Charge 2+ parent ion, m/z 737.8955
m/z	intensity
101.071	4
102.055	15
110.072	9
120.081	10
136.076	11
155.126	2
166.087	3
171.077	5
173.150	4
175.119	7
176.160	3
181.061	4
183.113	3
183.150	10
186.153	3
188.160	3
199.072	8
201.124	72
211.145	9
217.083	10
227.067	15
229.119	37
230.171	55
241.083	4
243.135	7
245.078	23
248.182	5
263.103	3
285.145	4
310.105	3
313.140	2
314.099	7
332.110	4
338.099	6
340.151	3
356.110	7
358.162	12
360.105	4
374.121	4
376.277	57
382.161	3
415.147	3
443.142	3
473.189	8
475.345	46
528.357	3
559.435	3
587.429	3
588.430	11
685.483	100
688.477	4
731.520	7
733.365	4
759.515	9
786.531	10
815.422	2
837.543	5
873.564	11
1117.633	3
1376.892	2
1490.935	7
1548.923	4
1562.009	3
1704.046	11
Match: DLEDESTPIVK[TMT6plex] - 99%
Mods: a TMT 6/10/11-plex tag on K11
Elemental formula: C61[13C]4H108N13[15N]O24
Error: -0.1 ppm
Intensity explained: 75%
Cleavages seen: 9 of 10
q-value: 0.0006
Protein: Endoplasmic reticulum transmembrane helix translocase (ATP13A1, Q9HD20)
Protein positions: 940-950
Organism: Homo sapiens
Order taken from the database: D1-L2
Peak identities: 102.06 imm(E), 183.15 PI-CO internal, 199.07 ES-H2O internal, 201.12 a2, 211.15 PI internal, 217.08 ES internal, 227.07 ED-H2O internal, 229.12 b2, 230.17 whole tag, 243.14 LE internal, 245.08 ED internal, 314.10 DES-H2O internal, 332.11 DES internal, 340.15 b3-H2O, 356.11 EDE-H2O internal, 358.16 b3, 374.12 EDE internal, 376.28 y1, 473.19 b4, 475.35 y2, 588.43 y3, 685.48 y4, 786.53 y5, 873.56 y6, 1117.63 y8

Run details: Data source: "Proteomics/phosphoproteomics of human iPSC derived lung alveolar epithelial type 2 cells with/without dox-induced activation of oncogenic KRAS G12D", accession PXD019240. The sample comes from Homo sapiens. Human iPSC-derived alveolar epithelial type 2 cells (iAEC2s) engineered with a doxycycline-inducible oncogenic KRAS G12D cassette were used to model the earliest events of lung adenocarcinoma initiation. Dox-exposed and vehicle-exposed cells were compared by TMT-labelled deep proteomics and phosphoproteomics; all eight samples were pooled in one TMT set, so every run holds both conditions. Protease used: trypsin. Instrument for these spectra: Q Exactive HF-X. The peak lists were processed by MaxQuant, which moves fragments of known charge to their 1+ m/z.